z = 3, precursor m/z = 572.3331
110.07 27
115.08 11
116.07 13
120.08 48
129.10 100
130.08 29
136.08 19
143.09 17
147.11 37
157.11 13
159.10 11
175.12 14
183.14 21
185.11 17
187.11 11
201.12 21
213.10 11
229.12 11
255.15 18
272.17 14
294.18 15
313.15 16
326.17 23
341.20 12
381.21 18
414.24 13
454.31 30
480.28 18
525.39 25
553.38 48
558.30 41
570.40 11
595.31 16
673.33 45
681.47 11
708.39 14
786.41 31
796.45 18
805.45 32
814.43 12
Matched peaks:
| m/z | ion |
|---|---|
| 120.08 | imm F |
| 129.10 | y1-18 |
| 147.11 | y1 |
| 294.18 | y2 |
| 326.17 | int. PLD |
| 381.21 | y3 |
| 454.31 | b4 |
| 480.28 | y4 |
| 525.39 | a5 |
| 553.38 | b5 |
| 595.31 | y5 |
| 681.47 | b6 |
| 708.39 | y6 |
| 805.45 | y7 |
Interpretation: RLALVKDNPLDVSFK
Confidence: very high, 99%
Alternative assignments: none close
Chemical formula: C78H131N21O22; Theoretical neutral mass: 1713.9778 Da; Precursor error: -0.2 ppm; Share of listed intensity explained: 48%; Backbone bonds with an ion: 10 of 14; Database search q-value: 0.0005; Measured neutral mass: 1713.977 Da; Order not fixed by the main ion series: R1-L4, D7-N8

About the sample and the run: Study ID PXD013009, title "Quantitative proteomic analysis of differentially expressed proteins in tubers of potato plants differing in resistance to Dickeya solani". Derived from Solanum tuberosum. Sample conditions: material: tuber tissue. Proteins were cut into peptides with trypsin. Instrument | Q Exactive.